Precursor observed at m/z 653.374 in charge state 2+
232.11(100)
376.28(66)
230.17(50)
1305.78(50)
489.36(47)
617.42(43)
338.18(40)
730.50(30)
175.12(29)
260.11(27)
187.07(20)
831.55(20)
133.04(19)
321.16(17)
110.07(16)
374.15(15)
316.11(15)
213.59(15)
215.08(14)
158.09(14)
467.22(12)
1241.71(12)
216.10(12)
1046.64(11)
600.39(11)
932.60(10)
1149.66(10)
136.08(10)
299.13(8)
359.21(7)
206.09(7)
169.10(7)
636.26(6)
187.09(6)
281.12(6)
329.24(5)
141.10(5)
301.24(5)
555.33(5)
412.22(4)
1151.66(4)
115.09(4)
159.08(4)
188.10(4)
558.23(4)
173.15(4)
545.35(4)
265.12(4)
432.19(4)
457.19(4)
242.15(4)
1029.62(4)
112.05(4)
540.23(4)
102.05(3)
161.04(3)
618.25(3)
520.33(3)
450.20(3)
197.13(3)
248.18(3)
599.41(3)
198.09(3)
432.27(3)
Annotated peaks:
- 133.04: a(1)+
- 188.10: internal NT-CO
- 198.09: internal NT-H2O
- 216.10: internal NT
- 230.17: intact tag
- 232.11: a(2)+
- 242.15: internal LQ
- 260.11: b(2)+
- 374.15: b(3)+
- 376.28: y(1)+
- 457.19: b(4)-H2O+
- 489.36: y(2)+
- 558.23: b(5)-H2O+
- 599.41: y(3)-H2O+
- 600.39: y(3)-NH3+
- 617.42: y(3)+
- 730.50: y(4)+
- 831.55: y(5)+
- 932.60: y(6)+
- 1029.62: y(7)-NH3+
- 1046.64: y(7)+
Assignment: C[Carbamidomethyl]VNTTLQIK[TMT6plex]
Confidence: near certain
Next best: nothing close
Modifications: carbamidomethylation on C1 and a TMT 6/10/11-plex tag on K9; Elemental formula: C53[13C]4H101N14[15N]O17S; Calculated mass: 1304.7325 Da; Share of listed intensity explained: 54%; Bond coverage: 7 of 8; Protein's organism: Homo sapiens; Measured neutral mass: 1304.733 Da; Stretches of unproven order: C1-V2

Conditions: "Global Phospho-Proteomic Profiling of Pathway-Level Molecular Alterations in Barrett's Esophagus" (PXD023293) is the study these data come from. Material from Homo sapiens was analysed. Conditions of this sample: material: esophageal biopsy; multiplexed: Barrett's esophagus, paired adjacent normal and non-Barrett's control biopsies. Peptides were generated by digestion with trypsin. The instrument was Q Exactive HF-X. Fragment m/z values are singly charged equivalents where a charge could be assigned, and as recorded otherwise.